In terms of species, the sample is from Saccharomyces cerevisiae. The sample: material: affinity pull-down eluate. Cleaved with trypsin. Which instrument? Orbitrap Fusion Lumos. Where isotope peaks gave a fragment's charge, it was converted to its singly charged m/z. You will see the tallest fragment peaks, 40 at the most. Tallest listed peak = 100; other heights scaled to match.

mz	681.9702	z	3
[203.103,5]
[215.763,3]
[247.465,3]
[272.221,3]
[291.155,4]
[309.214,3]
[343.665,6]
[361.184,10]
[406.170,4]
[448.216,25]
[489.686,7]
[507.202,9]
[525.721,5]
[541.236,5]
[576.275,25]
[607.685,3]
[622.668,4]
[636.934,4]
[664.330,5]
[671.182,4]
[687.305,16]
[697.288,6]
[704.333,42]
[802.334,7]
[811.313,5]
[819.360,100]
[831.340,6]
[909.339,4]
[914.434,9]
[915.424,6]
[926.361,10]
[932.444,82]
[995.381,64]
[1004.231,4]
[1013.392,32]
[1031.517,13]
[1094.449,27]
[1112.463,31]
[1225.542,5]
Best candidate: TTDNHQNDSVLDQQSGER
Probability correct: 0.99
Could also be: none
Mods: none
Precursor mass error: -0.1 ppm
Explained intensity: 89%
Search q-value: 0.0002
Measured neutral mass: 2042.889 Da
Residues whose order the peaks leave open: D3-Q6, G16-R18
Annotated peaks:
203.103 b2+
343.665 y6-H2O++
361.184 y3+
406.170 b7++
448.216 y4+
507.202 b9++
576.275 y5+
687.305 y6-NH3+
697.288 b6+
704.333 y6+
802.334 y7-NH3+
819.360 y7+
909.339 b8-NH3+
914.434 y8-H2O+
915.424 y8-NH3+
926.361 b8+
932.444 y8+
995.381 b9-H2O+
1013.392 b9+
1031.517 y9+
1094.449 b10-H2O+
1112.463 b10+
1225.542 b11+